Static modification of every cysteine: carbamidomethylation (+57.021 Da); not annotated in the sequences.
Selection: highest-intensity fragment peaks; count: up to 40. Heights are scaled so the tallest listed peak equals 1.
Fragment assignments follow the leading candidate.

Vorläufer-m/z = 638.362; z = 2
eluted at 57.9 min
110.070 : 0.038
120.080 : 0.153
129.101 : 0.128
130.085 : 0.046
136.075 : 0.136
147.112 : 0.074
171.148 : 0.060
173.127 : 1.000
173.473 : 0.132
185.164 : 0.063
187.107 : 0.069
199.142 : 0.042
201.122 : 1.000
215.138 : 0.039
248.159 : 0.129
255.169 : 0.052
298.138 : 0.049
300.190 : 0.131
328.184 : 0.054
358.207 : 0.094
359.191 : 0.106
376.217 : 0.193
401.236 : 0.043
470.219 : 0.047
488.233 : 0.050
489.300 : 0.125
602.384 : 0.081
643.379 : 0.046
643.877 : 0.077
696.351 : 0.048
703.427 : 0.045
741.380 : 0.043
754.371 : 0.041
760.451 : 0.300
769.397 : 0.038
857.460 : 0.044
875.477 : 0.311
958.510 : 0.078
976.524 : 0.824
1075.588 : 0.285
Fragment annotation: 147.112 (y1 +K), 248.159 (y2 +T), 376.217 (y3 +Q), 489.300 (y4 +I), 602.384 (y5 +L), 703.427 (y6 +T), 760.451 (y7 +G), 875.477 (y8 +N[Deamidated]), 976.524 (y9 +T), 1075.588 (y10 +V), 201.122 (b2 +SL), 300.190 (b3 +V), 401.236 (b4 +T), 129.101 (y1-18), 130.085 (y1-17), 358.207 (y3-18), 359.191 (y3-17), 857.460 (y8-18), 958.510 (y9-18), 769.397 (b8-18), 173.127 (a2), 215.138 (internal TL)
Best match: SLVTN[Deamidated]GTLIQTK (almost certain, 99%)
Modified residues: deamidation on N5 | Chemical formula: C55H98N14O20 | Theoretical neutral mass: 1274.7082 Da | Share of listed intensity explained: 81% | Bonds covered: 10 of 11 | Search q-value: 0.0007

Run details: The material is from Labeo rohita. Sample conditions: material: intestine tissue; treatment: vehicle (PBS injection); time: 48 hours post infection. Peptides were generated by digestion with trypsin. Setup: Orbitrap Fusion, HCD.